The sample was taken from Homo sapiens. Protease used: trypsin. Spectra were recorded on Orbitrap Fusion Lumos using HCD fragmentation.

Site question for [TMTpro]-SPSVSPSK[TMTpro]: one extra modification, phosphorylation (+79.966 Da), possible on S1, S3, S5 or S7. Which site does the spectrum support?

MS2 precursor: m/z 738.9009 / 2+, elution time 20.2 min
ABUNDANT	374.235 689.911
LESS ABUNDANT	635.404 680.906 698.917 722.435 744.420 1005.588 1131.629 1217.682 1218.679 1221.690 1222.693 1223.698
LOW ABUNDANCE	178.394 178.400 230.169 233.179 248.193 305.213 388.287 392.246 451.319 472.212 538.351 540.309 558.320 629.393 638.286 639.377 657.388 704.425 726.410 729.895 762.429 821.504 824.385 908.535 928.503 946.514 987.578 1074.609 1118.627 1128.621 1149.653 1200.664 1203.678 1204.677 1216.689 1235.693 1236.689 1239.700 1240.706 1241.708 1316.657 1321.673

S1 is the site: [TMTpro]-S[Phospho]PSVSPSK[TMTpro]. When tested against b1 at 472.212, y6 at 908.535 and y7 at 1005.588, the placement at S1 holds and the placement at S3 does not. Compatible with y4 at 722.435, y5 at 821.504 and y7 at 1005.588: S1. Not compatible: S5. y3 at 635.404, y4 at 722.435 and y7 at 1005.588 can be explained by S1 but not by S7.

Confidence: 99%
Fragment matches: 451.319 is y1 | 538.351 is y2 | 635.404 is y3 | 722.435 is y4 | 821.504 is y5 | 908.535 is y6 | 1005.588 is y7 | 472.212 is b1 | 704.425 is y4-H2O | 987.578 is y7-H2O | 558.320 is b3-H3PO4 | 638.286 is b3-H2O | 657.388 is b4-H3PO4 | 744.420 is b5-H3PO4 | 824.385 is b5-H2O | 928.503 is b7-H3PO4 | 689.911 is precursor-H3PO4²⁺ | 729.895 is precursor-H2O²⁺ | 305.213 is intact tag